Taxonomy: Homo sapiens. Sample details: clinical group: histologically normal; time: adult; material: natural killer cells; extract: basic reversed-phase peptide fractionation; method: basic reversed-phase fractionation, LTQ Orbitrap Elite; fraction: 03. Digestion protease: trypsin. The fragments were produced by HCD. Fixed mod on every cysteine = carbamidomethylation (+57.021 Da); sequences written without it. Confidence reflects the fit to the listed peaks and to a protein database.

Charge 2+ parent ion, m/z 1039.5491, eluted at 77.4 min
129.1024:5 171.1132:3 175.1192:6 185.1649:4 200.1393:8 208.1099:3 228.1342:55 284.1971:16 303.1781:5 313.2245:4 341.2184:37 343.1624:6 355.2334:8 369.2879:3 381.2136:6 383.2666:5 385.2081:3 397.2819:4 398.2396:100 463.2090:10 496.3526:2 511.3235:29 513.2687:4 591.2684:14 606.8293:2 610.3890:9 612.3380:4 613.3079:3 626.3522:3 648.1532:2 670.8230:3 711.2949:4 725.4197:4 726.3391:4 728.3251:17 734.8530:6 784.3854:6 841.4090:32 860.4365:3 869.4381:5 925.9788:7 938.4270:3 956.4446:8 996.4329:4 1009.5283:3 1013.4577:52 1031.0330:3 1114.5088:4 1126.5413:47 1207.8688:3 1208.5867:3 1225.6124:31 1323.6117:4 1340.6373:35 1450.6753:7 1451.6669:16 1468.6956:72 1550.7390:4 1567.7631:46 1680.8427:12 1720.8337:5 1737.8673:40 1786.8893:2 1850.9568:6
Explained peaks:
171.1132,LG internal
175.1192,y1
200.1393,a2
228.1342,b2
284.1971,LLG internal
303.1781,y2
313.2245,a3
341.2184,b3
343.1624,VQD internal
383.2666,LGLV internal
385.2081,DVIG internal
397.2819,LLGL internal
398.2396,b4
463.2090,y3
511.3235,b5
591.2684,y4
610.3890,b6
613.3079,y10 2+
670.8230,y11 2+
711.2949,y5-NH3
726.3391,y12-NH3 2+
728.3251,y5
734.8530,y12 2+
784.3854,y13 2+
841.4090,y6
860.4365,y15-H2O 2+
869.4381,y15 2+
925.9788,y16 2+
938.4270,y7-H2O
956.4446,y7
996.4329,y8-NH3
1013.4577,y8
1031.0330,precursor-NH3 2+
1126.5413,y9
1208.5867,y10-NH3
1225.6124,y10
1323.6117,y11-NH3
1340.6373,y11
1450.6753,y12-H2O
1451.6669,y12-NH3
1468.6956,y12
1550.7390,y13-NH3
1567.7631,y13
1680.8427,y14
1720.8337,y15-NH3
1737.8673,y15
1850.9568,y16
Suggested sequence: [+43.0058]-ALLGLVQDVIGDLHQCQR (99%)
Elemental formula: C88H148N28O28S
Theoretical neutral mass: 2077.0739 Da
Explained intensity: 93%
Bond coverage: 16 of 17
Organism: Homo sapiens
Precursor neutral mass: 2077.084 Da
Order not shown by the fragments: A1-L2